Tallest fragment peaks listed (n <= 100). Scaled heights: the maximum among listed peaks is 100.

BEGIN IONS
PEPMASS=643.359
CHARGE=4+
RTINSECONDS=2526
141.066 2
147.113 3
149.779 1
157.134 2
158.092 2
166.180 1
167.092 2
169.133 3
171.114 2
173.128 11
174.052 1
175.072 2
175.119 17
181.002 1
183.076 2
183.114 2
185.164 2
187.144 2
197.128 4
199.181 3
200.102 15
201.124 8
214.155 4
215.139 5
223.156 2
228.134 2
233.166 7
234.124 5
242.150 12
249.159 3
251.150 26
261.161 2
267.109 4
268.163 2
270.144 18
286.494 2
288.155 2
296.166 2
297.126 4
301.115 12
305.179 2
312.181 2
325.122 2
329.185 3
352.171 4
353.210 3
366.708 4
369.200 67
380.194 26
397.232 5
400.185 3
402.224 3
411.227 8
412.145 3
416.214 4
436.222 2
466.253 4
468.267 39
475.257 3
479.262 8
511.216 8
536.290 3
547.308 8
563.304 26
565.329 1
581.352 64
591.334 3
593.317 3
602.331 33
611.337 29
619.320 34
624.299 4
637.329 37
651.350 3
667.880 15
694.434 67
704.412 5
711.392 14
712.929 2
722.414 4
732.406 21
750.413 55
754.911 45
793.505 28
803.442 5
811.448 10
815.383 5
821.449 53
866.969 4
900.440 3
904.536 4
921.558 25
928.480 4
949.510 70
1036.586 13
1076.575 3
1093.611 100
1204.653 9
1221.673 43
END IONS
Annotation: 158.09 (y1-NH3); 173.13 (int(IS-CO)); 175.07 (int(SS)); 175.12 (y1); 183.11 (int(IS-H2O)); 187.14 (int(TL-CO)); 197.13 (int(TL-H2O)); 200.10 (int(AQ)); 201.12 (int(IS)); 214.16 (int(QI-CO)); 215.14 (int(TL)); 223.16 (a2); 228.13 (int(QV)); 242.15 (int(QI)); 251.15 (b2); 267.11 (int(HE)); 270.14 (int(ISS-H2O)); 288.16 (int(ISS)); 301.12 (int(QGD)); 312.18 (y2); 352.17 (y3-NH3); 366.71 (b7-H2O++); 369.20 (y3); 380.19 (b3); 400.19 (int(GDQV)); 402.22 (b8-H2O++); 411.23 (b8++); 416.21 (int(QISS)); 466.25 (b9-H2O++); 468.27 (y4); 475.26 (b9++); 479.26 (b4); 547.31 (y10++); 581.35 (y5); 602.33 (y11-H2O++); 611.34 (y11++); 619.32 (b6-H2O); 637.33 (b6); 667.88 (y12++); 694.43 (y6); 711.39 (y13++); 722.41 (a7); 732.41 (b7-H2O); 750.41 (b7); 754.91 (y14++); 793.51 (y7); 803.44 (b8-H2O); 811.45 (y15++); 821.45 (b8); 866.97 (y16-NH3++); 904.54 (y8-NH3); 921.56 (y8); 949.51 (b9); 1036.59 (y9); 1076.58 (y10-NH3); 1093.61 (y10); 1204.65 (y11-NH3); 1221.67 (y11)
Top candidate: LHEVGTLAQISSIQGDQVILVGHR
Match confidence: 99%
Formula: C112H188N34O35 | Explained intensity: 89% | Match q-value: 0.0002 | Order taken from the database: L1-H2, G5-T6

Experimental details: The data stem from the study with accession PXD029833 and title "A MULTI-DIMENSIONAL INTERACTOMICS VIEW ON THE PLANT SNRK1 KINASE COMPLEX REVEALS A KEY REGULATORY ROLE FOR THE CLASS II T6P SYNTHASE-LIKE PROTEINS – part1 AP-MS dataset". organism=Arabidopsis thaliana. Enzyme used for proteolysis: trypsin.